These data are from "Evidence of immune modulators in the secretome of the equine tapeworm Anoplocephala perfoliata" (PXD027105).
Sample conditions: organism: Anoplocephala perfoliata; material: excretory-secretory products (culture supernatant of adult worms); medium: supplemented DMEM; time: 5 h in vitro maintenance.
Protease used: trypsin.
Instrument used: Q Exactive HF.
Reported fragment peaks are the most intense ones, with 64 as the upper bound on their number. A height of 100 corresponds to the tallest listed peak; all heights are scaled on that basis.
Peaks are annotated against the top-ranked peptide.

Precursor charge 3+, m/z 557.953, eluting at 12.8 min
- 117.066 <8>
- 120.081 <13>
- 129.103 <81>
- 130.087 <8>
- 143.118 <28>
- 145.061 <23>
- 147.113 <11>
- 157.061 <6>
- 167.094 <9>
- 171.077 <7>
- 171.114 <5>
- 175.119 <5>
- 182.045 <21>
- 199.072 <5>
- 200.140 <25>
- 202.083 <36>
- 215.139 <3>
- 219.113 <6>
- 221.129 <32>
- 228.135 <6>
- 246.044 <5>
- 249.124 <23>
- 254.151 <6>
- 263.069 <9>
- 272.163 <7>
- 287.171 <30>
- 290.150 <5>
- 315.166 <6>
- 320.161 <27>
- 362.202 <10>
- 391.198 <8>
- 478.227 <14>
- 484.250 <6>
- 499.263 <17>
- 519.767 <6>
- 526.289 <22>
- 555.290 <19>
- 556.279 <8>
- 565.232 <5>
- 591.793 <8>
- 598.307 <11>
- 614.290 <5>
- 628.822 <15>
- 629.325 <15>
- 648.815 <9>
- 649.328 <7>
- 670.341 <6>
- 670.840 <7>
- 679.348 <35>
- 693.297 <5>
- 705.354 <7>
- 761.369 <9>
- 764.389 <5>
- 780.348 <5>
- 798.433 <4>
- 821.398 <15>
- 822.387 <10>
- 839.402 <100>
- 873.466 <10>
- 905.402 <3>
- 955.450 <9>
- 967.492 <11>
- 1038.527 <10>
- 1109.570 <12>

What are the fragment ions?
147.11 = y1, 362.20 = y3, 499.26 = y4, 614.29 = y5, 839.40 = y7, 967.49 = y8, 484.25 = y8(2+), 1038.53 = y9, 519.77 = y9(2+), 1109.57 = y10, 555.29 = y10(2+), 628.82 = y11(2+), 679.35 = y12(2+), 764.39 = y14(2+), 145.06 = b2, 202.08 = b3, 315.17 = b4, 705.35 = b8, 129.10 = y1-H2O, 130.09 = y1-NH3, 821.40 = y7-H2O, 670.34 = y12-H2O(2+), 670.84 = y12-NH3(2+), 117.07 = a2, 287.17 = a4, 143.12 = GI-CO internal, 171.11 = GI internal, 200.14 = AK internal, 215.14 = IT internal, 219.11 = FA internal, 221.13 = TF-CO internal, 228.14 = GGI internal, 249.12 = TF internal, 290.15 = FAA internal, 320.16 = TFA internal, 391.20 = TFAA internal, 565.23 = PQDHS internal, 693.30 = PQDHSQ internal, 120.08 = immonium F, 629.33 = y11(2+)+i

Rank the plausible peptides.
SGGITFAAKPQDHSQK
Confidence: 0.99

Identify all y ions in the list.
y1, y3, y4, y5, y7, y8, y9, y10, y11, y12 and y14.

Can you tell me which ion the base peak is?
The ion at m/z 839.402 is y7, corresponding to the last 7 residues (PQDHSQK), charge 1+.

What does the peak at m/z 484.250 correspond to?
mz=484.250; ion=y8(2+); description=the last 8 residues (KPQDHSQK), charge 2+